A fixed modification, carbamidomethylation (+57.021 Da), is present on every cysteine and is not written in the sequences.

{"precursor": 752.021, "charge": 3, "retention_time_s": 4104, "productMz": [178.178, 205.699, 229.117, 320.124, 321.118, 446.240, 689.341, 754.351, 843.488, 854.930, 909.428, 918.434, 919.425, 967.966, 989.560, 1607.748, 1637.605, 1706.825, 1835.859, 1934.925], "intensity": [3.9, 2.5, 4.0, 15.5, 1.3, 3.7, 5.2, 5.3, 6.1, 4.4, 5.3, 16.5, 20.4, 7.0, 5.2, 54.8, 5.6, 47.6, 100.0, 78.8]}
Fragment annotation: y11(2+) (689.341) | y13 +TE (1607.748) | y14 +V (1706.825) | y15 +E (1835.859) | y15(2+) (918.434) | y16 +V (1934.925) | y16(2+) (967.966) | b3 +DGF (320.124) | y15-H2O(2+) (909.428) | int(VE) (229.117)
Candidates:
- DGFVEVTELMVDMNLDRDR 0.90
Formula: C94H152N26O34S2 | Explained intensity: 85% | Bond coverage: 5 of 18 | Protein: Glucosidase 2 subunit beta (GCS2beta, Q9VJD1) | Species: Drosophila melanogaster | Residues the ladder does not order: D1-F3, T7-E8, L9-R19

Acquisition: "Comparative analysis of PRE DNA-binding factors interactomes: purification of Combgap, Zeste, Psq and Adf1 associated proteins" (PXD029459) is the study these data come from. Species: Drosophila melanogaster. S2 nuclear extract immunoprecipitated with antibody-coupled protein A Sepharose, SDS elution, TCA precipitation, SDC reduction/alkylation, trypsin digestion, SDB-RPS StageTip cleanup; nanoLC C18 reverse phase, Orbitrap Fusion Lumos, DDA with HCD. Sample conditions: strain: S2 cells; material: nuclear extract; extract: immunoprecipitation eluate. The digesting enzyme was trypsin. Run on Orbitrap Fusion Lumos.